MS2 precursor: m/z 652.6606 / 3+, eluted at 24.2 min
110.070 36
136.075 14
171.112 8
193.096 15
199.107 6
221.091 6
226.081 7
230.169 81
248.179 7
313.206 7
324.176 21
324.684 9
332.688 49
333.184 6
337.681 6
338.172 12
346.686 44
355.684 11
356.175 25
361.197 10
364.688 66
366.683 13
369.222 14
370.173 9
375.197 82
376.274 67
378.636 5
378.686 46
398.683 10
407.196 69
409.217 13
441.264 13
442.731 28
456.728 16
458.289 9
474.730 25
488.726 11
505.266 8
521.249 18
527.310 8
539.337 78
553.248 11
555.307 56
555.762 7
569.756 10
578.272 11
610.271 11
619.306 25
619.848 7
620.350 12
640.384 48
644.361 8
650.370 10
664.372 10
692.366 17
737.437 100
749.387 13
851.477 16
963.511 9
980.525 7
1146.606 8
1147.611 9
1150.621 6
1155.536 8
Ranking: {"[TMT6plex]-M[Oxidation]QNHGYENPTYK[TMT6plex]": "99%"}
Mods: a TMT 6/10/11-plex tag on the N-terminus, oxidation on M1 and a TMT 6/10/11-plex tag on K12; Backbone bonds with an ion: 10 of 11; Order not shown by the fragments: M1-Q2
Explained peaks:
* 110.070 = imm H
* 136.075 = imm Y
* 171.112 = PT-CO internal
* 193.096 = GY-CO internal
* 199.107 = PT internal
* 221.091 = GY internal
* 230.169 = whole tag
* 369.222 = y4^2
* 370.173 = b4-NH3^2
* 376.274 = y1
* 378.686 = b4^2
* 398.683 = b5-NH3^2
* 407.196 = b5^2
* 441.264 = b2-CH4SO
* 488.726 = b6^2
* 505.266 = b2
* 539.337 = y2
* 553.248 = b7^2
* 555.307 = b3-CH4SO
* 610.271 = b8^2
* 619.306 = b3
* 640.384 = y3
* 692.366 = b4-CH4SO
* 737.437 = y4
* 749.387 = b5-CH4SO
* 851.477 = y5
* 980.525 = y6
* 1155.536 = b8-CH4SO

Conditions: Species in the dataset: Homo sapiens and Mus musculus. Lysis, reduction/alkylation, SP3 trypsin digestion, TMT isobaric labelling, pooling, offline high pH reversed-phase fractionation; nanoLC C18 with DDA on Orbitrap Fusion Lumos, positive mode. Recorded for this sample: method: TMT isobaric labelling, high pH reversed-phase fractionation, nanoLC-MS/MS DDA; fraction: fraction 11. Enzyme used for proteolysis: trypsin. Fragmentation type: HCD.